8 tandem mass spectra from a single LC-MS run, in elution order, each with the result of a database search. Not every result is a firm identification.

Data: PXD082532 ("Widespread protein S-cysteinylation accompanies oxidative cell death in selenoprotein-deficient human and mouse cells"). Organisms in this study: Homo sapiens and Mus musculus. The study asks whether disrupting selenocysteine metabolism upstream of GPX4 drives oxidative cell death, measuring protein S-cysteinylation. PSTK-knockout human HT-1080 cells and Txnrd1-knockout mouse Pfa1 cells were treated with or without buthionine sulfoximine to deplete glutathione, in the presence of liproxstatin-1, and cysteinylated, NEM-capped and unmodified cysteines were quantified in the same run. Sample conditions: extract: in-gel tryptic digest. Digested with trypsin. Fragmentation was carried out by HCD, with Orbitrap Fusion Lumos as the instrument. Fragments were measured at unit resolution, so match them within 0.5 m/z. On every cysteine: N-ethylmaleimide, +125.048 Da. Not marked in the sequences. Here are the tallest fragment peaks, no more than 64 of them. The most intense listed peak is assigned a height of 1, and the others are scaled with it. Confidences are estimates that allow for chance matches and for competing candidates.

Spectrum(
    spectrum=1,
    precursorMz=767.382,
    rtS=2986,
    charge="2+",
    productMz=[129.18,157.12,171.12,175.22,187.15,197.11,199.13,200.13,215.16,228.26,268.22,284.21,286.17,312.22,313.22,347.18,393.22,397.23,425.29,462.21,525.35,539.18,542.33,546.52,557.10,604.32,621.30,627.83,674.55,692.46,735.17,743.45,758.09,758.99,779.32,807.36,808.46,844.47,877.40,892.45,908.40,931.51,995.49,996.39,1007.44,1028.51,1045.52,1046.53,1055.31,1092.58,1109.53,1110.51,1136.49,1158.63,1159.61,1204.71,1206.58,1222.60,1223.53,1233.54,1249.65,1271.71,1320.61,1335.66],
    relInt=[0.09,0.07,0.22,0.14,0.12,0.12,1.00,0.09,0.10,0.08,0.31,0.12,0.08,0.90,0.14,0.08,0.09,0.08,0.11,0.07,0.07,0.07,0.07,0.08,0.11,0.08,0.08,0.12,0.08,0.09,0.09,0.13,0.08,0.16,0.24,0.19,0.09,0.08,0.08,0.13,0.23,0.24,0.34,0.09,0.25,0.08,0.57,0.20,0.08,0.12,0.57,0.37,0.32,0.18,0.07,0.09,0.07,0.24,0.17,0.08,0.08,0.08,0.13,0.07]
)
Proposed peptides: {"(+26.02)-TALINSTGEEVAM(+15.99)R": "85%"}
Assignments:
157.12 → y1-H2O
171.12 → a2
175.22 → y1
199.13 → b2
284.21 → a3
312.22 → b3
393.22 → y3
397.23 → a4
425.29 → b4
604.32 → y5-NH3
621.30 → y5
807.36 → y7
808.46 → y7 M+1
908.40 → y8
995.49 → y9
996.39 → y9 M+1
1092.58 → y10-NH3
1109.53 → y10
1110.51 → y10 M+1
1222.60 → y11
1223.53 → y11 M+1
1335.66 → y12

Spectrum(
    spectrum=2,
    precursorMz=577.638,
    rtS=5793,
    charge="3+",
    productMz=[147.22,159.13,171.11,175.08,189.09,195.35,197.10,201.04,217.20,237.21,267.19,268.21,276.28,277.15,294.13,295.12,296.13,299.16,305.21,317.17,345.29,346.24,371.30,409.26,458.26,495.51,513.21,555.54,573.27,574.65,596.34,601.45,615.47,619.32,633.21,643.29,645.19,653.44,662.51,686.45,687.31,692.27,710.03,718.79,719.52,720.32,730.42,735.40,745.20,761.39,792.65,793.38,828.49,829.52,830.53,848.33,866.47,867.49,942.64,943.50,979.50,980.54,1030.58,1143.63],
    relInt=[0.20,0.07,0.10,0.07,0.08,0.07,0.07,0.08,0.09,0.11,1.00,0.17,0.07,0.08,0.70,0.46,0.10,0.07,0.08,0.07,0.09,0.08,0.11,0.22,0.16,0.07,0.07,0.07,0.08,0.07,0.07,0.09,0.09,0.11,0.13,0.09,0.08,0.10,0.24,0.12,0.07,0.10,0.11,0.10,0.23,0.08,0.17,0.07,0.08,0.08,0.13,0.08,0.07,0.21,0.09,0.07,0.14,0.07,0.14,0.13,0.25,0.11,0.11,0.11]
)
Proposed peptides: {"FFLSSGLIDKVDN(+0.98)FK": "99%"}
Assignments:
147.22 → y1
267.19 → a2
276.28 → y2-H2O
294.13 → y2
409.26 → y3
619.32 → y11++
662.51 → y12++
710.03 → y13-H2O++
719.52 → b13++
792.65 → y14++
793.38 → b14++
866.47 → y7
867.49 → y7 M+1
979.50 → y8

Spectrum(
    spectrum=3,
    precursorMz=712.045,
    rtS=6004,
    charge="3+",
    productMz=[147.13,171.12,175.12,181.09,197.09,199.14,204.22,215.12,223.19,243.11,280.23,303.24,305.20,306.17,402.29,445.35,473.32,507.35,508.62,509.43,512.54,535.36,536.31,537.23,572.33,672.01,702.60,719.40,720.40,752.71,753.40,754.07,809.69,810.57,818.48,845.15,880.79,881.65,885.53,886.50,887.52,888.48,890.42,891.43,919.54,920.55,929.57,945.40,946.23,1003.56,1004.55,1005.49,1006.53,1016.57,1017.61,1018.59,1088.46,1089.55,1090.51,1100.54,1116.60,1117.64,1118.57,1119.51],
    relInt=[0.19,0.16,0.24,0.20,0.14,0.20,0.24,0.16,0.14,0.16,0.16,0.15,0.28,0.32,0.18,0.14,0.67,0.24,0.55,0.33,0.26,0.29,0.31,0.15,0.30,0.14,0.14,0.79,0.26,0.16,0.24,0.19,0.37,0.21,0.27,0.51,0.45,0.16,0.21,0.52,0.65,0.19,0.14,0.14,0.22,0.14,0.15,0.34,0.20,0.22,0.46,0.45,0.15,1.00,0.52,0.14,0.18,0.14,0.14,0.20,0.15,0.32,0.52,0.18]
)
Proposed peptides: {"(+42.01)-IKAEYEGDGIPTVFVAVAGR": "35%"}
Assignments:
175.12 → y1
215.12 → y2-NH3
303.24 → y3
402.29 → y4
473.32 → y5
508.62 → y10++
572.33 → y6
719.40 → y7
720.40 → y7 M+1
818.48 → y8
890.42 → y17++
919.54 → y9
920.55 → y9 M+1
1016.57 → y10
1017.61 → y10 M+1
1100.54 → b10-H2O
1118.57 → b10
1119.51 → b10 M+1

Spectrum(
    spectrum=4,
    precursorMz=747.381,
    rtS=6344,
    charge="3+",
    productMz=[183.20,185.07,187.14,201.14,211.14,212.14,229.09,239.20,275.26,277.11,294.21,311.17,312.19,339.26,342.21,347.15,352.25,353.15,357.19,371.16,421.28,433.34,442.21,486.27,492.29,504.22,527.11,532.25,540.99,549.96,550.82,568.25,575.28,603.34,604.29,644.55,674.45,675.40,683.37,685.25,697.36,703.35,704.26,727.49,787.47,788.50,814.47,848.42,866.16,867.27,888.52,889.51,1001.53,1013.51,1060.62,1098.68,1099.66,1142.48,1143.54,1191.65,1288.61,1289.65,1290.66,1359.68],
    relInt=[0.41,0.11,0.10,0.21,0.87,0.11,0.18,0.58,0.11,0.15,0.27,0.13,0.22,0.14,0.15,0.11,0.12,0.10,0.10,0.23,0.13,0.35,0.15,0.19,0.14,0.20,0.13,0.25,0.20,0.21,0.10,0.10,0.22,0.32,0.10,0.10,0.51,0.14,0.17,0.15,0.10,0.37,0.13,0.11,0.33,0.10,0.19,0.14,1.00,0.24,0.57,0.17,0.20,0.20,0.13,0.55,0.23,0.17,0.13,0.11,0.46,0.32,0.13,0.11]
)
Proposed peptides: {"(+42.01)-VSQM(+15.99)AQYFEPLTLAAVGAASK": "85%"}
Assignments:
201.14 → a2
211.14 → b2-H2O
229.09 → b2
339.26 → b3-H2O
357.19 → b3
433.34 → y5
486.27 → b4-H2O
492.29 → y11-H2O++
504.22 → b4
532.25 → y6
540.99 → y12-H2O++
549.96 → y12++
575.28 → b5
603.34 → y7
604.29 → y7 M+1
674.45 → y8
675.40 → y8 M+1
685.25 → b6-H2O
703.35 → b6
704.26 → b6 M+1
727.49 → b12++
787.47 → y9
788.50 → y9 M+1
848.42 → b7-H2O
888.52 → y10
889.51 → y10 M+1
1001.53 → y11
1013.51 → b8
1098.68 → y12
1099.66 → y12 M+1
1142.48 → b9
1143.54 → b9 M+1

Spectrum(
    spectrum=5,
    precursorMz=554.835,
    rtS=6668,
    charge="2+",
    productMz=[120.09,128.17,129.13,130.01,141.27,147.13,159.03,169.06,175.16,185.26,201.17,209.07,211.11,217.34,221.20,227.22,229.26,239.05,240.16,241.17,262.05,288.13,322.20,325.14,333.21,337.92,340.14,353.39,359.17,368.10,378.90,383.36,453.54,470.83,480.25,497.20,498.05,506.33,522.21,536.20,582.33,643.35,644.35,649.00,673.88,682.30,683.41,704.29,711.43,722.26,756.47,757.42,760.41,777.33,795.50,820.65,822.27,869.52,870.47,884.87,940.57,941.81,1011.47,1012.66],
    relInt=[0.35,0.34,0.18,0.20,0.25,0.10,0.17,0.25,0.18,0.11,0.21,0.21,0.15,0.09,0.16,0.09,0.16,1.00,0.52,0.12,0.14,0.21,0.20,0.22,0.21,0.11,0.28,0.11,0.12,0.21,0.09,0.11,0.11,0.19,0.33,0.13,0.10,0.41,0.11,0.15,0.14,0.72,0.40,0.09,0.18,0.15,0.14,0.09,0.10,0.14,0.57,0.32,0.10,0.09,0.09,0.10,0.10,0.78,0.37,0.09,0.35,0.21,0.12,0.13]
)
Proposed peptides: {"PAAILHAFLR": "99%"}
Assignments:
120.09 → F immonium
169.06 → b2
175.16 → y1
288.13 → y2
322.20 → y5++
325.14 → a4
378.90 → y6++
470.83 → y8++
506.33 → y4
643.35 → y5
644.35 → y5 M+1
756.47 → y6
757.42 → y6 M+1
869.52 → y7
870.47 → y7 M+1
940.57 → y8
1011.47 → y9

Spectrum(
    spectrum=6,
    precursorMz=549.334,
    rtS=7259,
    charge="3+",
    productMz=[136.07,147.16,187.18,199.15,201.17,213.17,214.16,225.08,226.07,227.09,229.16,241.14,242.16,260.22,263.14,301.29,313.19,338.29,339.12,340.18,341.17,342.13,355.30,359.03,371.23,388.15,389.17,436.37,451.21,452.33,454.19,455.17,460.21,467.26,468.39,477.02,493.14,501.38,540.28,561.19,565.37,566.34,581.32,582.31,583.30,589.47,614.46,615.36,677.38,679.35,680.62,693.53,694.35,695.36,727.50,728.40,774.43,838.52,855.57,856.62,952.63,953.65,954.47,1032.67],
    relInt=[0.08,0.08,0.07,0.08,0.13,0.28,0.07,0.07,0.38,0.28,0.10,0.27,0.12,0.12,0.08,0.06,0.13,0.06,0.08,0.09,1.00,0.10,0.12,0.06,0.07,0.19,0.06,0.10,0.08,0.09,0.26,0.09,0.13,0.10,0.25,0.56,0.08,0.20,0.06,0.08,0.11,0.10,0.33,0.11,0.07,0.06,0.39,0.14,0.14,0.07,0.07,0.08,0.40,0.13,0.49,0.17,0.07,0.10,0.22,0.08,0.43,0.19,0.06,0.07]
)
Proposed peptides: {"(+26.02)-ITPENLPQILLQLK": "85%"}
Assignments:
147.16 → y1
213.17 → a2
241.14 → b2
260.22 → y2
338.29 → b3
371.23 → y3-NH3
388.15 → y3
389.17 → y3 M+1
451.21 → b8-H2O++
460.21 → b8++
467.26 → b4
477.02 → y8++
501.38 → y4
581.32 → b5
582.31 → b5 M+1
614.46 → y5
615.36 → y5 M+1
677.38 → b6-NH3
694.35 → b6
695.36 → b6 M+1
727.50 → y6
728.40 → y6 M+1
774.43 → b7-NH3
838.52 → y7-NH3
855.57 → y7
856.62 → y7 M+1
952.63 → y8
953.65 → y8 M+1
1032.67 → b9

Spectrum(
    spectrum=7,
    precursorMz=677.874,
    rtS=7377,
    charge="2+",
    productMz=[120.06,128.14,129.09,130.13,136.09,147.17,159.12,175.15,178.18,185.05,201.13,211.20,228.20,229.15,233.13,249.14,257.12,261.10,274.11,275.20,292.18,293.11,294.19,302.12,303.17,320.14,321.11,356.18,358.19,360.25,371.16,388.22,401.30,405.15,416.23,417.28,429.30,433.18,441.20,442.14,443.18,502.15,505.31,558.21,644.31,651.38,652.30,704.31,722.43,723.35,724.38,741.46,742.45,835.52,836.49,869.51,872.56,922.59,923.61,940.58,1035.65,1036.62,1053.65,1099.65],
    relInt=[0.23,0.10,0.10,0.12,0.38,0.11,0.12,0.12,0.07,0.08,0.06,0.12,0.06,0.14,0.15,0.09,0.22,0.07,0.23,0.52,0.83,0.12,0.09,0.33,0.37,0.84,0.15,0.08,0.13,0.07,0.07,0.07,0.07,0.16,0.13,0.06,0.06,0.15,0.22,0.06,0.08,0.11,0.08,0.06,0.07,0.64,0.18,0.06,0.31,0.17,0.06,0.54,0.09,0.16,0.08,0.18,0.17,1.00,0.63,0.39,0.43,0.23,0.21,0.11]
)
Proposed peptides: unassigned

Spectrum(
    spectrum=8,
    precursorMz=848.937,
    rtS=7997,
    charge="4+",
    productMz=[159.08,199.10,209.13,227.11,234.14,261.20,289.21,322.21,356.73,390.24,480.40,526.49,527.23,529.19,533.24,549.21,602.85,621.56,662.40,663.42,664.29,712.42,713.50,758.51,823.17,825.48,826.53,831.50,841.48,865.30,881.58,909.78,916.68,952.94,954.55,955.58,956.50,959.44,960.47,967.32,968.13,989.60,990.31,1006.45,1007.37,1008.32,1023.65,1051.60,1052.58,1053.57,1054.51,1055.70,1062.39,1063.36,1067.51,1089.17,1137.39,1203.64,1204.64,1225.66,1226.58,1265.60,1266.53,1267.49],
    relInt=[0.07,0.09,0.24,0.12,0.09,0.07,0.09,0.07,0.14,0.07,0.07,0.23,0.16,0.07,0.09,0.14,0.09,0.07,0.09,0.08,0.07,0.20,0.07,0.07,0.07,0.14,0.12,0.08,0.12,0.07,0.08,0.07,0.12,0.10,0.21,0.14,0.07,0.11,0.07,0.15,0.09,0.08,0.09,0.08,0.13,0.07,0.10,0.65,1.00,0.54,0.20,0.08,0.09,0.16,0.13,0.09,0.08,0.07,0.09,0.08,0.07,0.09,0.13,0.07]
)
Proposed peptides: {"EGISQEALHTQMLTAVQEISHLIEPLANAAR and a sodium ion in place of a proton (+21.982 Da), position not fixed by the fragments": "90%"}
Assignments:
159.08 → y3++
209.13 → b2
322.21 → b3
356.73 → y7++
602.85 → y11++
712.42 → y7
713.50 → y7 M+1
831.50 → y15++
841.48 → y8
916.68 → y17++
952.94 → y26+++
954.55 → y9
955.58 → y9 M+1
959.44 → a9
967.32 → y18++
1023.65 → y19++
1051.60 → b19++
1062.39 → y29+++
1067.51 → y10
1089.17 → y20++
1203.64 → y22++
1204.64 → y11